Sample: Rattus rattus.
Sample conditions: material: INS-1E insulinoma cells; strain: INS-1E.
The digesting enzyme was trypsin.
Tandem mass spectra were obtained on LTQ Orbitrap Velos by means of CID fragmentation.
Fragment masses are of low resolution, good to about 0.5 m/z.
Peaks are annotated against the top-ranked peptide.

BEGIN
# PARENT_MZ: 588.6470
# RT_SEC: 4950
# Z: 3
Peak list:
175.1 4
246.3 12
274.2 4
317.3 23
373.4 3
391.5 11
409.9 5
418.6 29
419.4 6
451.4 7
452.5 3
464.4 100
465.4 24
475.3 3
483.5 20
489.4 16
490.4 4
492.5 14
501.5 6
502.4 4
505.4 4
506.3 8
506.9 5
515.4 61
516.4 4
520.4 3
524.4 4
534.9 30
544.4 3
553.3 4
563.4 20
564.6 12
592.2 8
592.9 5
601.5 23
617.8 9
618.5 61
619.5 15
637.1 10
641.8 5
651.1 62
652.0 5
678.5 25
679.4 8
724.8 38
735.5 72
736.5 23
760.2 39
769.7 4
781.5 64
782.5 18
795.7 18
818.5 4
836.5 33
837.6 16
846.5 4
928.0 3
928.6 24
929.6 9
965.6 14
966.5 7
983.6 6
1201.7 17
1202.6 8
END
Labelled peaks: y(1) +R 175.1, y(2) +A 246.3, y(3) +A 317.3, y(4) +F 464.4, y(5) +V 563.4, y(6) +D 678.5, y(7) +G 735.5, y(8) +T 836.5, y(9) +F 983.6, y(9)^2 492.5, b(2) +(+304.21)-LA 489.4, b(3) +E 618.5, b(4) +Y 781.5, b(4)^2 391.5, b(5) +F 928.6, b(6)^2 +T 515.4, b(8) +GD 1201.7, b(8)^2 601.5, b(9)^2 +V 651.1, b(10)^2 +F 724.8, b(11)^2 +A 760.2, b(12)^2 +A 795.7, y(8)-18 818.5, y(8)-18^2 409.9, y(9)-18 965.6, y(9)-18^2 483.5, b(6)-18^2 506.3, b(7)-18^2 534.9, y(8)^2 or b(1) 418.6, y(4)+i 465.4, b(2)+i 490.4, b(3)+i 619.5, y(6)+i 679.4, y(7)+i 736.5, b(4)+i 782.5, y(8)+i 837.6, b(5)+i 929.6, b(8)+i 1202.6
Best hit: (+304.21)-LAEYFTGDVFAAR
Confidence: high, 99%
Lower-ranked matches: nothing close
Mods: an iTRAQ 8-plex tag on the N-terminus; Mass error: -0.3 ppm; Explained intensity: 88%; Bonds covered: 11 of 12; Source protein: Exportin-6 (Xpo6, A6I931); Observed mass: 1762.919 Da